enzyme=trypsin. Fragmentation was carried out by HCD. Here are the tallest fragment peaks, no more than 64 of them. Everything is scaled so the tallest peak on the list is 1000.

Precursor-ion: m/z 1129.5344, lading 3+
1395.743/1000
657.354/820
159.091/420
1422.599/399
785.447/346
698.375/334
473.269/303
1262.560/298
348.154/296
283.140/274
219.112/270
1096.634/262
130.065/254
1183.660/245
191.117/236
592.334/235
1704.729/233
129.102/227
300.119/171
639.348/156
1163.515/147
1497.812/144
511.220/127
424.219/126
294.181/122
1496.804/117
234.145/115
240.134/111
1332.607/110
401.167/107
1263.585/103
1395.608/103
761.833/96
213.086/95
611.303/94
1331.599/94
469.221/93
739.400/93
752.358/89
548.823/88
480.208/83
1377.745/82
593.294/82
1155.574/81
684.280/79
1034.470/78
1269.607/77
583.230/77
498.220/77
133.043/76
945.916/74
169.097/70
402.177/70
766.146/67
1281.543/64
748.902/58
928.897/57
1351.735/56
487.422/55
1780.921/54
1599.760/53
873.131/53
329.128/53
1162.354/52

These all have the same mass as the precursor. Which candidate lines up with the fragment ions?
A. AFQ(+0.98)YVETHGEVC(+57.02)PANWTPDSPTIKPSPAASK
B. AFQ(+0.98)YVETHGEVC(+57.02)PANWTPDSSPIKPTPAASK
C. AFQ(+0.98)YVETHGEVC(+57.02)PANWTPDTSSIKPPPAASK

Choice A, AFQ(+0.98)YVETHGEVC(+57.02)PANWTPDSPTIKPSPAASK. Ion matches (b and y): 21 for A, 19 for B and 17 for C.

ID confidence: 0.99
Fragment assignments: {"y2": 234.15, "y5": 473.27, "y7": 657.35, "y8": 785.45, "y11": 1096.63, "y11++": 548.82, "y12": 1183.66, "y12++": 592.33, "y14": 1395.74, "y14++": 698.38, "y15": 1496.80, "y15++": 748.90, "b2": 219.11, "b3": 348.15, "b4": 511.22, "b9": 1034.47, "b10": 1163.52, "b11": 1262.56, "b12": 1422.60, "b15": 1704.73, "b16++": 945.92, "y1-H2O": 129.10, "y7-H2O": 639.35, "y14-H2O": 1377.75, "b8-H2O++": 480.21, "a2": 191.12, "internal-PA": 169.10, "internal-PD": 213.09, "internal-PAA": 240.13, "internal-PAN": 283.14, "internal-PDS": 300.12, "internal-C(+57.02)PA": 329.13, "internal-TPDS": 401.17, "internal-NWT": 402.18, "internal-PSPAA": 424.22, "internal-PANW": 469.22, "internal-PDSPT": 498.22, "internal-PDSPTI": 611.30, "C(cam) immonium": 133.04, "W immonium": 159.09, "y15 iso1": 1497.81}